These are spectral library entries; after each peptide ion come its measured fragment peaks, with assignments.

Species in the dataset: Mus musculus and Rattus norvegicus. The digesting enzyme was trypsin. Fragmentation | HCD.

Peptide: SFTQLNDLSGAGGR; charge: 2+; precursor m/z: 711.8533
{101.071, 49} (imm. Q)
{103.707, 33}
{110.071, 52}
{119.081, 26}
{120.081, 211} (imm. F)
{129.102, 69}
{136.076, 73}
{147.112, 27}
{175.118, 162} (y1)
{184.071, 68}
{195.039, 35}
{201.097, 31}
{207.112, 214} (a2)
{212.066, 114}
{212.102, 47}
{213.159, 32}
{229.093, 671}
{230.115, 122}
{233.165, 29}
{235.107, 136} (b2)
{261.159, 36}
{271.177, 27}
{276.166, 79}
{283.139, 25}
{289.160, 61} (y3)
{302.381, 57}
{318.144, 39} (b3-H2O)
{331.139, 46}
{335.170, 35}
{336.155, 42} (b3)
{342.108, 38}
{348.165, 53}
{358.151, 41}
{359.132, 110}
{376.160, 620}
{417.219, 98} (y5)
{424.223, 42}
{434.240, 40}
{444.225, 36}
{446.201, 60} (b4-H2O)
{467.210, 72}
{504.251, 179} (y6)
{533.784, 27}
{535.269, 27} (y11-H2O²⁺)
{536.248, 129}
{582.775, 30}
{617.334, 135} (y7)
{651.279, 34}
{694.396, 27}
{714.339, 35}
{722.310, 37}
{732.358, 107} (y8)
{829.382, 31} (y9-NH3)
{836.354, 42}
{842.394, 34}
{846.403, 347} (y9)
{916.388, 48}
{933.406, 1000}
{959.487, 284} (y10)
{1046.491, 162}
{1070.520, 46} (y11-NH3)
{1087.547, 74} (y11)
{1188.595, 61} (y12)
{1193.557, 72}
Estimated probability: 99%

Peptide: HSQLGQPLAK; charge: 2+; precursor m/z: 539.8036
{101.071, 75} (imm. Q)
{101.107, 35} (imm. K)
{110.071, 1000} (imm. H)
{112.087, 38}
{120.081, 60}
{129.065, 39}
{129.102, 754} (y1-H2O)
{130.086, 214} (y1-NH3)
{136.076, 60}
{147.112, 338} (y1)
{156.076, 38}
{157.096, 37}
{175.119, 160}
{183.149, 143} (int(PL-CO))
{197.103, 56} (a2)
{200.138, 80} (y2-H2O)
{201.123, 54} (y2-NH3)
{211.143, 91} (int(PL))
{212.722, 37}
{212.741, 46}
{216.097, 48} (int(SQ))
{216.133, 55}
{218.150, 290} (y2)
{225.098, 311} (b2)
{226.154, 59}
{240.133, 41}
{244.165, 157}
{258.144, 45}
{270.647, 44}
{282.181, 56} (int(PLA))
{302.391, 49}
{305.134, 59}
{313.149, 87}
{326.163, 104} (b6²⁺)
{331.232, 41} (y3)
{335.146, 36} (b3-H2O)
{338.180, 71}
{353.154, 56} (b3)
{374.689, 153} (b7²⁺)
{394.176, 38}
{428.286, 417} (y4)
{448.228, 40} (b4-H2O)
{466.238, 85} (b4)
{507.273, 36}
{512.296, 35}
{522.278, 38}
{523.263, 104} (b5)
{530.797, 312} (p-H2O²⁺)
{613.362, 114} (y6)
{633.311, 165} (b6-H2O)
{634.293, 35} (b6-NH3)
{651.318, 576} (b6)
{686.355, 52}
{706.437, 37}
{726.445, 104} (y7)
{834.545, 131}
{837.474, 103} (y8-NH3)
{844.423, 51} (b8-NH3)
{854.506, 110} (y8)
{861.454, 66} (b8)
{863.377, 60}
{932.481, 57} (b9)
{941.538, 300} (y9)
{949.525, 35}
Estimated probability: 99%